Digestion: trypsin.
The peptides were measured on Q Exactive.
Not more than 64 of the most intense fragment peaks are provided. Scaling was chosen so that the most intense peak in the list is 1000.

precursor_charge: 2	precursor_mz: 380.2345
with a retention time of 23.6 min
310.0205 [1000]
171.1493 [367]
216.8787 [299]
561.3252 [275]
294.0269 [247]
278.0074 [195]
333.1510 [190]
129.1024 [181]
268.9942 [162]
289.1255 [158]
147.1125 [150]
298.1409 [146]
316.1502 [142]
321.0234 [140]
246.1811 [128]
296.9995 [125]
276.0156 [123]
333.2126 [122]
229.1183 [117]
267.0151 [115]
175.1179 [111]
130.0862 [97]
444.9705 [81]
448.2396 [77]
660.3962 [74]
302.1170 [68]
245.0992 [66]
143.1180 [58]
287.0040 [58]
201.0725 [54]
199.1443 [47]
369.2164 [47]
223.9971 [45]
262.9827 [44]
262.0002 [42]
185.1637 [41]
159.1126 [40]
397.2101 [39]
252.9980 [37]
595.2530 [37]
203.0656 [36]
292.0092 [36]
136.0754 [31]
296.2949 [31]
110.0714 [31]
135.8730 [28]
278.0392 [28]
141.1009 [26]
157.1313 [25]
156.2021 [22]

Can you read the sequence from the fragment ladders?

The precursor sits at m/z 380.2345 with charge 2+, so the neutral mass is 758.454 Da.

Beginning at water plus a proton (19.018), read the y ions from the C-terminus:
y1 147.1125: +128.0947 = K
y2 246.1811: +99.0686 = V
y3 333.2126: +87.0315 = S
y4 448.2396: +115.0270 = D
y5 561.3252: +113.0856 = L/I
y6 660.3962: +99.0710 = V
The whole peptide (MH+) lies 99.07 above the last y ion, matching V

Match = VVLDSVK, mass (calc.) = 758.454 Da. The masses do not tell L from I, so that choice is not read from the ladders.

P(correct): 99%
Explained peaks:
171.15: a2
561.33: y5
129.10: y1-H2O
147.11: y1
298.14: int LDS-H2O
316.15: int LDS
246.18: y2
333.21: y3
130.09: y1-NH3
448.24: y4
660.40: y6
199.14: b2